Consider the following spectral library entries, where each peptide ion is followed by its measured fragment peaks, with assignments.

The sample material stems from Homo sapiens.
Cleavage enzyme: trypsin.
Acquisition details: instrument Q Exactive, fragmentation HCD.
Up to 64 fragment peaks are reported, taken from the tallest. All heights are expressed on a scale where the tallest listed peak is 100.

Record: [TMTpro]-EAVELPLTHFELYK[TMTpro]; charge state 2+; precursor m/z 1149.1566
110.072 | 21 [H immonium]
183.149 | 3 [internal LP-CO]
211.144 | 4 [internal LP]
230.170 | 21
232.177 | 4
233.180 | 9
239.114 | 6 [internal TH]
279.134 | 4
285.134 | 7 [internal HF]
294.181 | 3 [internal PLT-H2O]
305.214 | 17 [cleaved tag]
312.191 | 4 [internal PLT]
376.252 | 10
386.182 | 3 [internal THF]
388.288 | 7
396.166 | 5 [internal HFE-H2O]
406.262 | 9 [a1]
414.178 | 4 [internal HFE]
421.256 | 4
433.208 | 4
434.257 | 42 [b1]
449.251 | 6 [internal PLTH]
451.320 | 37 [y1]
477.299 | 7 [a2]
489.336 | 6
505.294 | 45 [b2]
515.225 | 5 [internal THFE]
527.262 | 7 [internal HFEL]
546.356 | 3
568.324 | 4
576.367 | 11 [a3]
596.319 | 5 [internal PLTHF]
603.379 | 19
604.361 | 37 [b3]
614.383 | 31 [y2]
628.308 | 5
688.469 | 11
705.410 | 12 [a4]
716.462 | 19
725.361 | 14 [internal PLTHFE]
727.468 | 19 [y3]
732.401 | 6
733.405 | 100 [b4]
785.924 | 7 [b11(2+)]
810.452 | 4
818.493 | 9 [a5]
838.442 | 14
845.489 | 4
846.489 | 69 [b5]
856.510 | 16 [y4]
943.543 | 5 [b6]
1001.506 | 5
1003.579 | 17 [y5]
1056.625 | 11 [b7]
1139.663 | 6 [b8-H2O]
1140.639 | 18 [y6]
1157.674 | 8 [b8]
1241.685 | 8 [y7]
1294.726 | 4 [b9]
1295.728 | 5 [b9 isotope]
1451.822 | 21 [y9]
1564.902 | 4 [y10]
1570.848 | 6 [b11]
2137.173 | 5
How sure: high

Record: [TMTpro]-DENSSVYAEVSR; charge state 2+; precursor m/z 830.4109
101.071 | 7
110.072 | 21
112.087 | 14 [R-NH3 immonium]
114.128 | 32
115.087 | 7
116.071 | 8
136.076 | 39 [Y immonium]
158.092 | 18 [y1-NH3]
161.794 | 12
175.119 | 71 [y1]
201.087 | 7 [internal AE]
212.103 | 7
230.170 | 28
233.180 | 12
235.108 | 8 [internal YA]
245.125 | 19 [y2-NH3]
262.151 | 10 [y2]
305.214 | 14 [cleaved tag]
361.219 | 39 [y3]
364.150 | 12 [internal YAE]
409.349 | 8
420.241 | 28 [b1]
448.231 | 11
451.320 | 22
459.729 | 11
508.343 | 8
549.283 | 10 [b2]
550.263 | 8
561.299 | 13 [y5]
647.190 | 7
663.327 | 12 [b3]
724.363 | 17 [y6]
750.362 | 7 [b4]
819.381 | 20 [b5-H2O]
821.904 | 9 [prec-NH3(2+)]
823.431 | 13 [y7]
837.393 | 21 [b5]
851.347 | 11
852.351 | 18
910.466 | 16 [y8]
918.449 | 11 [b6-H2O]
936.461 | 33 [b6]
997.497 | 17 [y9]
1094.507 | 11 [y10-NH3]
1099.528 | 10 [b7]
1111.538 | 28 [y10]
1170.553 | 10 [b8]
1222.578 | 15 [y11-H2O]
1223.564 | 7 [y11-NH3]
1240.581 | 81 [y11]
1299.595 | 10 [b9]
1355.591 | 10
1430.643 | 12
1481.663 | 19
1482.658 | 22
1484.658 | 13
1485.668 | 20
1487.674 | 23
1498.674 | 36
1499.679 | 75
1502.690 | 84
1503.693 | 100
1505.698 | 92
1529.672 | 9
How sure: high

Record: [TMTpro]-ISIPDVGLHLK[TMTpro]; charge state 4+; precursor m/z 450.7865
110.072 | 67 [H immonium]
115.075 | 3
120.081 | 6
123.081 | 7
141.054 | 3
146.097 | 3
155.070 | 6
158.081 | 6
161.091 | 26
162.103 | 3
185.092 | 15 [internal PD-CO]
187.108 | 5 [internal DV-CO]
195.656 | 7
213.087 | 33 [internal PD]
215.102 | 4 [internal DV]
223.155 | 11 [internal LH-CO]
230.171 | 17
232.177 | 3
233.180 | 8
251.151 | 15 [internal LH]
254.147 | 6
270.108 | 3
272.124 | 9 [internal DVG]
277.097 | 4
284.161 | 3
290.162 | 4
291.652 | 44
299.638 | 5
300.657 | 21
305.214 | 26 [cleaved tag]
308.172 | 11 [internal GLH]
310.162 | 3
312.155 | 7 [internal PDV]
351.235 | 25 [y3(2+)]
369.177 | 12 [internal PDVG]
379.245 | 5
388.288 | 6
390.304 | 25 [a1]
407.240 | 5 [internal VGLH]
417.294 | 4
418.299 | 63 [b1]
434.294 | 3 [y1-NH3]
436.288 | 6 [y5(2+)]
454.266 | 14
477.336 | 9 [a2]
482.261 | 7 [internal PDVGL]
485.822 | 6 [y6(2+)]
487.320 | 50 [b2-H2O]
494.273 | 4
504.327 | 6
505.331 | 100 [b2]
522.267 | 5
522.357 | 5
543.336 | 10 [y7(2+)]
564.404 | 49 [y2]
588.404 | 3
590.420 | 8 [a3]
591.325 | 7
591.862 | 4 [y8(2+)]
600.405 | 7 [b3-H2O]
618.415 | 6 [b3]
619.320 | 12 [internal PDVGLH]
701.463 | 19 [y3]
717.446 | 6
How sure: high

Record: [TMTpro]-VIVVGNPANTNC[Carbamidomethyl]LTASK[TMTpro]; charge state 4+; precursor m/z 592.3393
101.071 | 4
116.017 | 4
141.102 | 11 [internal PA-CO]
145.097 | 11 [internal TA-CO]
157.097 | 3 [internal VG]
169.097 | 12 [internal PA]
172.072 | 5 [internal GN]
173.092 | 5 [internal TA]
198.087 | 4 [internal NT-H2O]
216.098 | 11 [internal NT]
221.092 | 4
230.170 | 11
232.177 | 3
233.180 | 3
246.127 | 4
249.087 | 4
269.680 | 3 [y2(2+)]
271.140 | 5 [internal VGN]
275.081 | 4 [internal NC[Carbamidomethyl]]
283.140 | 16 [internal NPA]
305.214 | 12 [cleaved tag]
308.721 | 4
357.159 | 4
358.255 | 5
366.177 | 5
376.288 | 14 [a1]
384.188 | 5 [internal PANT]
388.288 | 3
403.279 | 4
404.283 | 63 [b1]
433.273 | 9
451.320 | 36 [y1]
480.220 | 3
481.203 | 3
489.372 | 5 [a2]
490.171 | 3 [internal NTNC[Carbamidomethyl]]
498.230 | 7 [internal PANTN]
515.258 | 3
516.362 | 5
517.367 | 96 [b2]
519.320 | 12
537.349 | 4
538.352 | 67 [y2]
546.357 | 9
567.253 | 3
576.341 | 3
588.440 | 8 [a3]
609.389 | 35 [y3]
615.432 | 6
616.435 | 100 [b3]
626.865 | 4
658.261 | 5 [internal PANTNC[Carbamidomethyl]]
674.416 | 7
692.427 | 4 [y4-H2O]
710.436 | 34 [y4]
715.504 | 24 [b4]
772.525 | 23 [b5]
788.458 | 14
789.551 | 4
823.520 | 5 [y5]
841.547 | 3
858.573 | 5 [a6]
886.568 | 24 [b6]
901.542 | 3
How sure: high

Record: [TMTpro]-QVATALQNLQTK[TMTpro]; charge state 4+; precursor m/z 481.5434
101.071 | 21 [Q immonium]
145.097 | 7 [internal AT-CO]
155.081 | 6 [internal AT-H2O]
157.134 | 4 [internal AL-CO]
173.092 | 11 [internal AT]
181.061 | 2
183.113 | 3
185.128 | 3 [internal AL]
198.087 | 3
198.124 | 2
200.139 | 4 [internal NL-CO]
203.143 | 4
217.140 | 4
225.098 | 4
225.123 | 2
226.082 | 8
226.118 | 4
228.134 | 2 [internal NL]
230.170 | 8
232.177 | 2
242.150 | 13 [internal LQ]
243.109 | 10 [internal QN]
266.674 | 2
286.176 | 3 [internal TAL]
294.145 | 4
302.192 | 2
305.214 | 15 [cleaved tag]
311.171 | 2
322.241 | 11
323.197 | 2
331.711 | 3 [y3-H2O(2+)]
339.166 | 6
343.711 | 9
352.717 | 5
356.193 | 9 [internal LQN]
365.232 | 33
379.230 | 23
388.288 | 4
405.278 | 12 [a1]
432.269 | 5
433.273 | 100 [b1]
435.772 | 3
451.320 | 32 [y1]
499.802 | 2
504.346 | 10 [a2]
511.251 | 2
531.338 | 3
532.341 | 49 [b2]
534.356 | 4 [y2-H2O]
552.367 | 41 [y2]
603.378 | 17 [b3]
645.388 | 6
660.398 | 2
662.416 | 7 [y3-H2O]
663.399 | 11 [y3-NH3]
680.426 | 11 [y3]
686.415 | 10 [b4-H2O]
704.426 | 7 [b4]
729.458 | 2
757.452 | 9 [b5-H2O]
775.460 | 12 [b5]
793.510 | 3 [y4]
870.537 | 7 [b6-H2O]
888.546 | 3 [b6]
How sure: high